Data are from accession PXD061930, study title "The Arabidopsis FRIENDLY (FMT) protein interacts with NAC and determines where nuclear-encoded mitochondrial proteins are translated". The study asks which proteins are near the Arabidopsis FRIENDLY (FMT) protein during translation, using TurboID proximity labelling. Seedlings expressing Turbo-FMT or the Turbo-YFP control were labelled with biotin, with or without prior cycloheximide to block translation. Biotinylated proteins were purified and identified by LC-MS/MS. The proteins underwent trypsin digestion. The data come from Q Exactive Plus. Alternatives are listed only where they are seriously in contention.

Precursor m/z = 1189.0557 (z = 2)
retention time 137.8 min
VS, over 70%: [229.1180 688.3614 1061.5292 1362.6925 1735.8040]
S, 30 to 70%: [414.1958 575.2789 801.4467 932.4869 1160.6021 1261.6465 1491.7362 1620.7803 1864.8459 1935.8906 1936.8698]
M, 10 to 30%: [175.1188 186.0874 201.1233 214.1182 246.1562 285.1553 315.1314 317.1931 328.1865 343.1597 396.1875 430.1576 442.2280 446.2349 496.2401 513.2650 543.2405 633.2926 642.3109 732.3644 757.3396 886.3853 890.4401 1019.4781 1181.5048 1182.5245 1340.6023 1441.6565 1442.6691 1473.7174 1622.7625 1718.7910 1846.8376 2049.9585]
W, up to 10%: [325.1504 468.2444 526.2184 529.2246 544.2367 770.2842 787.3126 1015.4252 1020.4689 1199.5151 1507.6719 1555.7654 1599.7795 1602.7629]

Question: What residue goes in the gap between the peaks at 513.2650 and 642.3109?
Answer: For a gap of 129.0459, the match is glutamate (E), with residue mass 129.0426.

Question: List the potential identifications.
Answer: VEVNAEDEETTVEMILEEAAR
P(correct): 99%
Could also be: n/a

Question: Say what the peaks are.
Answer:
ion	m/z
y1+	175.12
y2+	246.16
y3+	317.19
y4+	446.23
y5+	575.28
y6+	688.36
y7+	801.45
y8+	932.49
y9+	1061.53
y10+	1160.60
y11+	1261.65
y12+	1362.69
y13+	1491.74
y14+	1620.78
y15+	1735.80
y16+	1864.85
y17+	1935.89
b2+	229.12
b3+	328.19
b4+	442.23
b5+	513.27
b6+	642.31
b7+	757.34
b8+	886.39
b9+	1015.43
y13-H2O+	1473.72
y14-H2O+	1602.76
y15-NH3+	1718.79
y16-H2O+	1846.84
b5-NH3+	496.24
b11-H2O+	1199.52
a2+	201.12
internal NA	186.09
internal VN	214.12
internal VNA	285.16
internal NAE	315.13
internal EVN-H2O	325.15
internal EVN	343.16
internal EVNA	414.20
internal NAED	430.16